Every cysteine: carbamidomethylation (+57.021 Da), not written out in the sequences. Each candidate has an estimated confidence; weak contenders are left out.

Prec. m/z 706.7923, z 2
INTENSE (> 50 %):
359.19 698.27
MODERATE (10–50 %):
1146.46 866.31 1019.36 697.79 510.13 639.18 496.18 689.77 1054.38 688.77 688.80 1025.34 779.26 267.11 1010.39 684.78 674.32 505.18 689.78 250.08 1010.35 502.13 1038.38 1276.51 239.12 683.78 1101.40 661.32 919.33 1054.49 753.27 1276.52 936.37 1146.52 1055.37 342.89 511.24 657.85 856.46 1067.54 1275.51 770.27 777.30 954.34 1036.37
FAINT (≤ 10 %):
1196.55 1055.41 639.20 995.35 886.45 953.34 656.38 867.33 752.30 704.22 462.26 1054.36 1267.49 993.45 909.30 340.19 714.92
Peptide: HEY[Phospho]ELNSTPDK
Assignment confidence: 99%
Precursor mass error: +3.1 ppm | Matched intensity: 40% | Protein: Protein TASOR (TASOR, Q9UK61) | Position in protein: 812-822
Peak annotations:
* 359.19 = y(3)
* 698.27 = precursor-NH3++
* 1146.46 = y(9)
* 866.31 = b(6)
* 697.79 = precursor-H2O++
* 510.13 = b(3)
* 639.18 = b(4)
* 1054.38 = b(8)
* 267.11 = b(2)
* 1276.51 = y(10) iso1
* 661.32 = y(6)
* 1276.52 = y(10) iso1
* 1275.51 = y(10)
* 1036.37 = b(8)-H2O
* 953.34 = b(7)

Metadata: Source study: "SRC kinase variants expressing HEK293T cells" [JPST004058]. The material is from Homo sapiens. The sample: strain: HEK293T; material: cell lysate; extract: TiO2 phosphopeptide enrichment. The digesting enzyme was trypsin.